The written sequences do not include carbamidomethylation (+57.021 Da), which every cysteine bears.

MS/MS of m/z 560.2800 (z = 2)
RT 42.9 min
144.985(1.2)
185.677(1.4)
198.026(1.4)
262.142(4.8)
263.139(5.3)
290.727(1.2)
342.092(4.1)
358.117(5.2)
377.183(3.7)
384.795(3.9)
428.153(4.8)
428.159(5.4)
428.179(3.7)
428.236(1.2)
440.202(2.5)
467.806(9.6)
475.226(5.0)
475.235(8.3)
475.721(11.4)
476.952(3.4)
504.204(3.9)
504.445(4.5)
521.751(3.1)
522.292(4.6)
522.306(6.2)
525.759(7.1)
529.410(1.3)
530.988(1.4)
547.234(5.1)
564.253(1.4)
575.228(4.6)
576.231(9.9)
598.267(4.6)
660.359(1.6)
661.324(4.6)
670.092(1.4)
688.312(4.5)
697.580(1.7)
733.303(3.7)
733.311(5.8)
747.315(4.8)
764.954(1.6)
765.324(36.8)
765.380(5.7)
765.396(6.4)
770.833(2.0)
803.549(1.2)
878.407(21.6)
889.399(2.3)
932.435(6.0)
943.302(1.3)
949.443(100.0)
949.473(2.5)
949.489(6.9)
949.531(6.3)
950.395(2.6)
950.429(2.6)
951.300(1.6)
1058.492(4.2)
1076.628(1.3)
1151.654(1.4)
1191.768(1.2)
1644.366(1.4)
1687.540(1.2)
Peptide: AVALY[Phospho]FIDK
Confidence: 0.99
Could also be: none
Modified residues: phosphorylation on Y5
Molecular formula: C51H79N10O16P
Calculated mass: 1118.5413 Da
Bonds covered: 5 of 8
Residues the ladder does not order: A1-V2, F6-I7, D8-K9
Assignments: 949.443: y7 | 765.324: y5 | 878.407: y6 | 428.159: int. ALY[Phospho] | 475.226: y7++ | 262.142: y2 | 747.315: y5-H2O | 598.267: b5 | 575.228: int. ALY[Phospho]F | 522.292: y4

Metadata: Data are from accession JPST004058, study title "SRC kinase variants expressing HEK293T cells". Origin (species): Homo sapiens. Recorded for this sample: strain: HEK293T; material: cell lysate; extract: TiO2 phosphopeptide enrichment. enzyme=trypsin.